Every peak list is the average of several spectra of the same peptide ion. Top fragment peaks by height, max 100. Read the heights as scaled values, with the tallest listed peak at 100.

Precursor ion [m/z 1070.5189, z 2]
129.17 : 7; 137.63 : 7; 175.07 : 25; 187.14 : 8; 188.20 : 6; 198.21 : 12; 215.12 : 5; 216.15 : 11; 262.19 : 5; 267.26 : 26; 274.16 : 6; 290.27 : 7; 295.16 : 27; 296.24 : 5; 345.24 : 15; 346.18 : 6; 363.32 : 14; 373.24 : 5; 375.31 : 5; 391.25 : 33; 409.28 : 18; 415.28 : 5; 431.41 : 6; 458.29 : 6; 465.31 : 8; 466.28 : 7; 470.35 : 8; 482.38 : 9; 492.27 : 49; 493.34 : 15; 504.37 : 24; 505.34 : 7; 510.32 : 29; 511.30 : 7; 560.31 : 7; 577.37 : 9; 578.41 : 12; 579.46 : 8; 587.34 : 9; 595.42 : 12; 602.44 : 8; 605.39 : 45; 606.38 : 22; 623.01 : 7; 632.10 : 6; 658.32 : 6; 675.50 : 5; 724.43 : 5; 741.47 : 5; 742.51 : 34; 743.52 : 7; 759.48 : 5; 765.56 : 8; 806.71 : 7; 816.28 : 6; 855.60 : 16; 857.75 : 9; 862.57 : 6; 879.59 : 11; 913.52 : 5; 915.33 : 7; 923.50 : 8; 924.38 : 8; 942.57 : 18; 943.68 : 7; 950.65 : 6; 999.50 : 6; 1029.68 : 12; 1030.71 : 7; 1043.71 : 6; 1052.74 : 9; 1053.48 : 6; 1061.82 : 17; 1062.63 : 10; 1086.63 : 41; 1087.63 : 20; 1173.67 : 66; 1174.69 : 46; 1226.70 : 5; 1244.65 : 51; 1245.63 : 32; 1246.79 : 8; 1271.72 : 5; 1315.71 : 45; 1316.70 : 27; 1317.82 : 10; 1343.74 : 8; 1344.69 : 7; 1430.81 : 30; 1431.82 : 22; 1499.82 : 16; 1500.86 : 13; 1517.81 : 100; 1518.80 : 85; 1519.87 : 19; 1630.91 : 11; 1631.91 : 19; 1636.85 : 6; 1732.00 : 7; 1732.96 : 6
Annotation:
  175.07 y1
  290.27 y2
  391.25 y3
  504.37 y4
  605.39 y5
  742.51 y6
  855.60 y7
  942.57 y8
  1029.68 y9
  1086.63 y10
  1173.67 y11
  1244.65 y12
  623.01 y12^2
  1315.71 y13
  658.32 y13^2
  1430.81 y14
  1517.81 y15
  1630.91 y16
  923.50 y18^2
  295.16 b2
  409.28 b3
  510.32 b4
  1636.85 b16
  373.24 y3-18
  724.43 y6-18
  578.41 y11-18^2
  1226.70 y12-18
  1499.82 y15-18
  492.27 b4-18
  879.59 b8-17
  267.26 a2
  482.38 a4
  595.42 a5
  587.34 y5-18 or y11^2
  1061.82 precursor-18^2
  505.34 y4 isotope
  511.30 b4 isotope
  743.52 y6 isotope
  943.68 y8 isotope
  1030.71 y9 isotope
  1087.63 y10 isotope
  1174.69 y11 isotope
  1245.63 y12 isotope
  1316.70 y13 isotope
  1431.82 y14 isotope
  1500.86 y15-18 isotope
  1518.80 y15 isotope
Peptide matches:
1) FFNTISDAASGSSLHTITDR 99%
Modified residues: none
Elemental formula: C92H142N26O33
Matched intensity: 72%

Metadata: Source organism: Zea mays. Peptide fragmentation: HCD. Fragment m/z values are accurate only to about 0.5.